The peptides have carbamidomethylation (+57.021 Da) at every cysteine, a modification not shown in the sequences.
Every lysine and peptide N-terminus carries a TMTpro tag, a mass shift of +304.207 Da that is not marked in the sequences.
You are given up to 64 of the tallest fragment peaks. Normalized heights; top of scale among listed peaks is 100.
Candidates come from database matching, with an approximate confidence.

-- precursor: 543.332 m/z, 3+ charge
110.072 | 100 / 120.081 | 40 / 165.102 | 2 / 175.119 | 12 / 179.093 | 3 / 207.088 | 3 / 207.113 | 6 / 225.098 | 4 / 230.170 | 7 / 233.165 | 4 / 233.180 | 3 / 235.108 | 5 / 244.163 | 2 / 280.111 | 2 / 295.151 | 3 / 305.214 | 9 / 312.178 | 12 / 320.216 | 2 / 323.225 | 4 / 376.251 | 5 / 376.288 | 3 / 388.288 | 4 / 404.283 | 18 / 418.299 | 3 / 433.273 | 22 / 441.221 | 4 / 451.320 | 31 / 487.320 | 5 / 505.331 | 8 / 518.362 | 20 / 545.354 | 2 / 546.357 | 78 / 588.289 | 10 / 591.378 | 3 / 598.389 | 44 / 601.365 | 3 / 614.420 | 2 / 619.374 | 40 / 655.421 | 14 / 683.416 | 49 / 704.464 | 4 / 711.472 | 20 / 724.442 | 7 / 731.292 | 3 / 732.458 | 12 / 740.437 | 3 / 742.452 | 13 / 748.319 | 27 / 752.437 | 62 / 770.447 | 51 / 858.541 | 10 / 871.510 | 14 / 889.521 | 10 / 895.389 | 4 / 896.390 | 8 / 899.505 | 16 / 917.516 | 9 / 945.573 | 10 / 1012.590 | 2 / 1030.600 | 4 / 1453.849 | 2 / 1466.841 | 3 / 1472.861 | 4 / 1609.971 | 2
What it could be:
1. AGLHSFLFK (prob. 99%)
Modifications: only the fixed ones
Calculated mass: 1626.9743 Da
Matched intensity: 71%
Bond coverage: 8 of 8
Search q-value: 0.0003
Protein: Haloacid dehalogenase-like hydrolase domain-containing protein 3 (HDHD3, A0A9F2RCE1)
Location: 238-246
Measured neutral mass: 1626.974 Da
Residues the ladder does not order: none
Assigned peaks:
110.072 | 100 "H immonium" / 120.081 | 40 "F immonium" / 165.102 | 2 "?" / 175.119 | 12 "?" / 179.093 | 3 "?" / 207.088 | 3 "HS-H2O internal" / 207.113 | 6 "SF-CO internal" / 225.098 | 4 "HS internal" / 230.170 | 7 "?" / 233.165 | 4 "?" / 233.180 | 3 "?" / 235.108 | 5 "SF internal" / 244.163 | 2 "?" / 280.111 | 2 "?" / 295.151 | 3 "?" / 305.214 | 9 "intact tag" / 312.178 | 12 "?" / 320.216 | 2 "?" / 323.225 | 4 "?" / 376.251 | 5 "b1" / 376.288 | 3 "?" / 388.288 | 4 "?" / 404.283 | 18 "?" / 418.299 | 3 "?" / 433.273 | 22 "b2" / 441.221 | 4 "?" / 451.320 | 31 "y1" / 487.320 | 5 "?" / 505.331 | 8 "?" / 518.362 | 20 "a3" / 545.354 | 2 "?" / 546.357 | 78 "b3" / 588.289 | 10 "?" / 591.378 | 3 "?" / 598.389 | 44 "y2" / 601.365 | 3 "?" / 614.420 | 2 "?" / 619.374 | 40 "?" / 655.421 | 14 "a4" / 683.416 | 49 "b4" / 704.464 | 4 "?" / 711.472 | 20 "y3" / 724.442 | 7 "?" / 731.292 | 3 "?" / 732.458 | 12 "?" / 740.437 | 3 "?" / 742.452 | 13 "a5" / 748.319 | 27 "?" / 752.437 | 62 "b5-H2O" / 770.447 | 51 "b5" / 858.541 | 10 "y4" / 871.510 | 14 "?" / 889.521 | 10 "a6" / 895.389 | 4 "?" / 896.390 | 8 "?" / 899.505 | 16 "b6-H2O" / 917.516 | 9 "b6" / 945.573 | 10 "y5" / 1012.590 | 2 "b7-H2O" / 1030.600 | 4 "b7" / 1453.849 | 2 "?" / 1466.841 | 3 "?" / 1472.861 | 4 "?" / 1609.971 | 2 "?"

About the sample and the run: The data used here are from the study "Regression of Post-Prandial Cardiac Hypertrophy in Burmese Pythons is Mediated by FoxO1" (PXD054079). Sample species: Python bivittatus. Conditions of this sample: material: heart ventricle tissue; mixed: pooled feeding timepoints (TMT multiplex). For digestion, trypsin was used. What were the spectra measured on? Q Exactive HF-X. Peaks come from MaxQuant's processed lists, in which most multiply charged fragments are given as 1+.